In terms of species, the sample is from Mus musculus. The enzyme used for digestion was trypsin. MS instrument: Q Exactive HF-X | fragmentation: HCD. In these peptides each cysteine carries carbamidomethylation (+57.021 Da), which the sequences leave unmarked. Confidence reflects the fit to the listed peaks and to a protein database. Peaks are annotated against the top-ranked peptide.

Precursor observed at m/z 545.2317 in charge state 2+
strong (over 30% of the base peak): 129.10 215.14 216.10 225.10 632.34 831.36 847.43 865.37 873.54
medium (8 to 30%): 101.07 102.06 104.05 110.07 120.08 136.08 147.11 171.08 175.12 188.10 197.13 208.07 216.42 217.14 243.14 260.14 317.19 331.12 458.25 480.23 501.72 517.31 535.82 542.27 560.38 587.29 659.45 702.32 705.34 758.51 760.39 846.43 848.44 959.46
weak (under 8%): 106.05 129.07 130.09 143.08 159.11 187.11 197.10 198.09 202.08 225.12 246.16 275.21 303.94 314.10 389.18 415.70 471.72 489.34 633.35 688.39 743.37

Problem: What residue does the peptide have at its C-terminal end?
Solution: Residue: arginine (R).

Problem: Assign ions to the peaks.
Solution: 175.12 -> y1, 542.27 -> y4, 705.34 -> y5, 865.37 -> y6, 501.72 -> y7^2+, 225.10 -> b2, 197.10 -> a2, 110.07 -> H immonium, 120.08 -> F immonium, 136.08 -> Y immonium

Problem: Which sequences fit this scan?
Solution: SHCYGYFR (confidence 0.99)
Likely co-fragmented peptide: NTDVVATLKK (2+, m/z 544.82): 147.11 -> y1, 216.10 -> b2, 275.21 -> y2, 331.12 -> b3, 489.34 -> y4, 560.38 -> y5, 659.45 -> y6, 758.51 -> y7, 873.54 -> y8